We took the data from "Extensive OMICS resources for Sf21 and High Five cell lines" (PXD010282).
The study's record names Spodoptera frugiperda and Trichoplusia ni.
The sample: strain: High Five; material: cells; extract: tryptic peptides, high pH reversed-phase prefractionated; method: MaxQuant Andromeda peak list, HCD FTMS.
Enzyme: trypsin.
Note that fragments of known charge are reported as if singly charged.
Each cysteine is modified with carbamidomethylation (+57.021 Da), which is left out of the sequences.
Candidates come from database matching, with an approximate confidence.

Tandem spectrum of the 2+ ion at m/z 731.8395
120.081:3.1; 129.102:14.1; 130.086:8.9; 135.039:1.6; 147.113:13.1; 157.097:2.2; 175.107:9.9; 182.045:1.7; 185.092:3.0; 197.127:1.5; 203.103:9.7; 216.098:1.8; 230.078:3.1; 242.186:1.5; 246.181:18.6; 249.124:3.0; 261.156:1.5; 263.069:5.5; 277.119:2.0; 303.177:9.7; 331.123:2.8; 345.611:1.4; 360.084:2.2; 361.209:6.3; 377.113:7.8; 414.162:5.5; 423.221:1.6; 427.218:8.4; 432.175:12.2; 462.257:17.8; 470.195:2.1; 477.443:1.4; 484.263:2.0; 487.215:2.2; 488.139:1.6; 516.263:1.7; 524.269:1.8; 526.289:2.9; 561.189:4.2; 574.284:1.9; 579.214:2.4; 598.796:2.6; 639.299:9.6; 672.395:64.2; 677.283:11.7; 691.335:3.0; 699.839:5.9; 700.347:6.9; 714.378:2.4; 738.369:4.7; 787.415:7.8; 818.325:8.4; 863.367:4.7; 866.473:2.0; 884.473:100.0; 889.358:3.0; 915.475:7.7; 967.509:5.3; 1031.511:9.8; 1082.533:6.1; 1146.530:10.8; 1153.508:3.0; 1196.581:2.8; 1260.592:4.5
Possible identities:
* TTNDM(+15.99)PDPITDVK (99%)
Modified residues: oxidation on M5; Formula: C60H99N15O25S; Monoisotopic mass: 1461.6657 Da; Cleavages seen: 10 of 12; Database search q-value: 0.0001
Explained peaks:
120.081:3.1 "n/a"; 129.102:14.1 "y1-H2O"; 130.086:8.9 "y1-NH3"; 135.039:1.6 "n/a"; 147.113:13.1 "y1"; 157.097:2.2 "n/a"; 175.107:9.9 "a2"; 182.045:1.7 "n/a"; 185.092:3.0 "b2-H2O"; 197.127:1.5 "n/a"; 203.103:9.7 "b2"; 216.098:1.8 "int. TN"; 230.078:3.1 "int. ND"; 242.186:1.5 "n/a"; 246.181:18.6 "y2"; 249.124:3.0 "n/a"; 261.156:1.5 "n/a"; 263.069:5.5 "int. DM(+15.99)"; 277.119:2.0 "n/a"; 303.177:9.7 "n/a"; 331.123:2.8 "int. TND"; 345.611:1.4 "n/a"; 360.084:2.2 "n/a"; 361.209:6.3 "y3"; 377.113:7.8 "int. NDM(+15.99)"; 414.162:5.5 "b4-H2O"; 423.221:1.6 "n/a"; 427.218:8.4 "int. DPIT"; 432.175:12.2 "b4"; 462.257:17.8 "y4"; 470.195:2.1 "n/a"; 477.443:1.4 "n/a"; 484.263:2.0 "y9-CH4SO++"; 487.215:2.2 "n/a"; 488.139:1.6 "n/a"; 516.263:1.7 "y9++"; 524.269:1.8 "int. PDPIT"; 526.289:2.9 "int. PITDV"; 561.189:4.2 "n/a"; 574.284:1.9 "n/a"; 579.214:2.4 "b5"; 598.796:2.6 "n/a"; 639.299:9.6 "int. PDPITD"; 672.395:64.2 "y6"; 677.283:11.7 "n/a"; 691.335:3.0 "n/a"; 699.839:5.9 "p-CH4SO++"; 700.347:6.9 "p-CH4SO++ isotope"; 714.378:2.4 "n/a"; 738.369:4.7 "n/a"; 787.415:7.8 "y7"; 818.325:8.4 "n/a"; 863.367:4.7 "n/a"; 866.473:2.0 "y8-H2O"; 884.473:100.0 "y8"; 889.358:3.0 "n/a"; 915.475:7.7 "n/a"; 967.509:5.3 "y9-CH4SO"; 1031.511:9.8 "y9"; 1082.533:6.1 "y10-CH4SO"; 1146.530:10.8 "y10"; 1153.508:3.0 "b11-CH4SO"; 1196.581:2.8 "y11-CH4SO"; 1260.592:4.5 "y11"